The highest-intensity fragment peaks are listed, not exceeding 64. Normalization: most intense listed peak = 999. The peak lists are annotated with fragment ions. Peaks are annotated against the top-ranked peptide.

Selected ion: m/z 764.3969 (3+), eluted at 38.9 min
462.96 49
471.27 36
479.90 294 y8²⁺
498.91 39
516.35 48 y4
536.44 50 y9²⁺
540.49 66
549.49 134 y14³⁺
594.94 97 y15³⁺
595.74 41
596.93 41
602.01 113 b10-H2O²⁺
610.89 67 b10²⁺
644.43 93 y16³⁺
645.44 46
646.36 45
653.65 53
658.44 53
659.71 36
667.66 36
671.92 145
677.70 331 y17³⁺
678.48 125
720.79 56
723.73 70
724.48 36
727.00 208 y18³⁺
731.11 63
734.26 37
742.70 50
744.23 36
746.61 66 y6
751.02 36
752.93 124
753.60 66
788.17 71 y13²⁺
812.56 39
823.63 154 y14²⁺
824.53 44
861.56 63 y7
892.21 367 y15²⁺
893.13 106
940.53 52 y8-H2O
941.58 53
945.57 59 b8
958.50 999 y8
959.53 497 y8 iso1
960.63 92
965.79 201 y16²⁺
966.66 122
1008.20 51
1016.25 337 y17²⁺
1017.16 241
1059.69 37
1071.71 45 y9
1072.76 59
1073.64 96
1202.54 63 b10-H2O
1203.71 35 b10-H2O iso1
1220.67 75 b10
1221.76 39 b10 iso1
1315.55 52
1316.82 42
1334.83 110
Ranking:
- LFTFHADIC(+71.04)TLPDTEKQIK - 0.70
Neutral mass: 2290.169 Da

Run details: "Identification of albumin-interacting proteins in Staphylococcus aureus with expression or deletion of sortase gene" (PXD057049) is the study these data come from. Material from Staphylococcus aureus was analysed. The sample: genotype: srtA deletion; treatment: albumin bait; extract: albumin pull-down. Proteolytic enzyme: trypsin. The fragmentation method was CID, and the measurements were made on LTQ Orbitrap Elite. Fragments were measured at unit resolution, so match them within 0.5 m/z.